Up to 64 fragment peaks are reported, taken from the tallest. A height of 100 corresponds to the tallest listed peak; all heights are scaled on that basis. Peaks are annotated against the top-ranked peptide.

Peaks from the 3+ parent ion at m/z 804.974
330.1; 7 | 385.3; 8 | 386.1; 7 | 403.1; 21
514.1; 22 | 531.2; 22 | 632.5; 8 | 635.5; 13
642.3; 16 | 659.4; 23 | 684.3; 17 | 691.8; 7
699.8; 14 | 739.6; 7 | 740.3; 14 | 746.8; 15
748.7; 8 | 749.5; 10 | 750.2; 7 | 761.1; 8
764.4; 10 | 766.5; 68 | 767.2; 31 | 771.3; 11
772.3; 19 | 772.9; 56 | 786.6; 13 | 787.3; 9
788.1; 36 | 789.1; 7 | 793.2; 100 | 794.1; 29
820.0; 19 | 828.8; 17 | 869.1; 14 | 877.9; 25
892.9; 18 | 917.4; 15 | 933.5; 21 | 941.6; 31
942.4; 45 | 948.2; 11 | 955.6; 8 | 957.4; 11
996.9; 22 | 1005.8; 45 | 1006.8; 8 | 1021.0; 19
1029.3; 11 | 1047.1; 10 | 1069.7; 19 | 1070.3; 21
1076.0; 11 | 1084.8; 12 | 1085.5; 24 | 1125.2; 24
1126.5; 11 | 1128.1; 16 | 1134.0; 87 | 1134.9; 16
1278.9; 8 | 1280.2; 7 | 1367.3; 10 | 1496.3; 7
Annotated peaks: y5^2 (330.1), y3-H2O (385.3), y3 (403.1), y4-NH3 (514.1), y4 (531.2), b12-H3PO4^2 (635.5), y5-NH3 (642.3), y5 (659.4), b12^2 or a7 (684.3), b13-H3PO4^2 (699.8), b13-H2O^2 (739.6), b13^2 (748.7), b14-H3PO4^2 (764.4), y6-NH3 (771.3), precursor-H3PO4^3 (772.3), y6 (788.1), y6 M+1 (789.1), b15-H3PO4^2 (828.8), b15^2 (877.9), b16-H3PO4^2 (892.9), y7 (917.4), b16^2 (941.6), b17-H2O^2 (996.9), b17^2 (1005.8), b18-H3PO4^2 (1021.0), y8-NH3 (1029.3), b18^2 (1070.3), b19-H3PO4^2 (1084.8), y18^2 (1128.1), b19^2 (1134.0), b12 (1367.3), b13 (1496.3)
Sequence: SAS[Phospho]NGSKTDT[Phospho]EEEEEQQQQK
Match confidence: speculative
Other contenders: SASNGSKT[Phospho]DT[Phospho]EEEEEQQQQK (speculative); SAS[Phospho]NGS[Phospho]KTDTEEEEEQQQQK (speculative); SASNGS[Phospho]KTDT[Phospho]EEEEEQQQQK (speculative)

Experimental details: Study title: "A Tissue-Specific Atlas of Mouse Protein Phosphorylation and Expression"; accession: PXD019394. This sample is of Mus musculus origin. Part of a tissue atlas of mouse protein expression and phosphorylation across nine tissues. These runs hold brain protein expression profiled by GeLC-MS, with 12 gel slices, and testis phosphoproteome profiled by SCX fractionation and IMAC enrichment, with 12 fractions each injected twice. Conditions of this sample: run type: fraction series; material: testis; extract: phosphopeptides, SCX-IMAC enrichment; fraction: 5. Enzyme used for proteolysis: trypsin. Which instrument and fragmentation? LTQ Orbitrap and CID. Expect fragment mass errors of up to 0.5 m/z.